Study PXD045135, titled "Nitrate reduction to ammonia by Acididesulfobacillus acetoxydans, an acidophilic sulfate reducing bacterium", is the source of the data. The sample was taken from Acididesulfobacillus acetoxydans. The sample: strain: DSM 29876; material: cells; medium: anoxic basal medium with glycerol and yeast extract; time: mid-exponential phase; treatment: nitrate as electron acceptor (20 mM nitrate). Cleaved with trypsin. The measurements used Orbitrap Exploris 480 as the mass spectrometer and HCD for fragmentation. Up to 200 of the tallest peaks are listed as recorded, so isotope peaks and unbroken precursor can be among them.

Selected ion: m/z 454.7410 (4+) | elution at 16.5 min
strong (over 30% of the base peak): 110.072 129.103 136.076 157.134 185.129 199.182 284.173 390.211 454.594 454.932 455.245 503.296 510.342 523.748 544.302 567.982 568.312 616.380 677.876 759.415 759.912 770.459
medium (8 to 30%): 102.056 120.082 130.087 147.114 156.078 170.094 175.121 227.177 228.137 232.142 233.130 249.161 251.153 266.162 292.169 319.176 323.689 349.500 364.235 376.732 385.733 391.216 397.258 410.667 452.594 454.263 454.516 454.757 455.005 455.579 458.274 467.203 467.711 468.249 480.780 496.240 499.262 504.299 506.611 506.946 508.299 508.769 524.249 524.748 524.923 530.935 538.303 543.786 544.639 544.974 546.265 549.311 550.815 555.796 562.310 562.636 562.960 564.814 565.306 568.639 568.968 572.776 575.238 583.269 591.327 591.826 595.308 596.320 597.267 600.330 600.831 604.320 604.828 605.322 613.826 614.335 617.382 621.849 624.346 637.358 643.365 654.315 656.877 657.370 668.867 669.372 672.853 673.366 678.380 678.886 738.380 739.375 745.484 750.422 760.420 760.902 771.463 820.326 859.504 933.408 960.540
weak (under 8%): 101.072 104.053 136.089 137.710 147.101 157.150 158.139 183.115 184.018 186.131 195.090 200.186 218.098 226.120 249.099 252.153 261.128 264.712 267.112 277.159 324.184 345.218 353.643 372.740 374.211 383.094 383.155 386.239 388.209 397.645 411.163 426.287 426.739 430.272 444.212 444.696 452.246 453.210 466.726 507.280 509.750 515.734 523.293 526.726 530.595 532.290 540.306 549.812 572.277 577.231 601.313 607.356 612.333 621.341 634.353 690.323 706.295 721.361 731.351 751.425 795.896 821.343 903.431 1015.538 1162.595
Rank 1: ILNMHGHENPYLLHK
Reliability: very high
PTMs: none
Formula: C82H126N24O21S
Intensity explained: 25%
Bond coverage: 10 of 14
Protein: succinate dehydrogenase (DEACI_2530, A0A8S0X5Q6)
Location: 436-450
Organism: Acididesulfobacillus acetoxydans
Measured neutral mass: 1814.935 Da
Stretches of unproven order: N3-M4, G6-E8
What each peak is:
- y(1), 147.114
- y(2), 284.173
- y(3), 397.258
- y(4), 510.342
- y(6), 770.459
- y(6)(2+), 385.733
- y(10)(2+), 604.320
- y(11)(2+), 672.853
- y(13)(3+), 530.595
- b(2), 227.177
- b(8)(2+), 466.726
- b(9)(2+), 523.748
- b(9)(3+), 349.500
- b(10)(2+), 572.277
- y(1)-18, 129.103
- y(1)-17, 130.087
- y(2)-18, 266.162
- y(10)-18(2+), 595.308
- a(2), 199.182
- int. LLH, 364.235
- int. PYL, 374.211
- int. NMH, 383.155
- int. LNMH, 496.240
- E immonium, 102.056
- M immonium, 104.053
- H immonium, 110.072
- Y immonium, 136.076
- a(2) iso1, 200.186
- y(6)(2+) iso1, 386.239
- b(9)(2+) iso1, 524.249
- b(9)(2+) iso2, 524.748
- y(13)(3+) iso1, 530.935
- b(10)(2+) iso1, 572.776
- y(6) iso1, 771.463
Probable second peptide in the scan: LALYKEHTDKLLASGR, charge 4, m/z 454.51; its peaks: y(1) 175.121, b(2) 185.129, y(2) 232.142, y(3) 319.176, y(4) 390.211, y(5) 503.296, y(6) 616.380, y(8) 859.504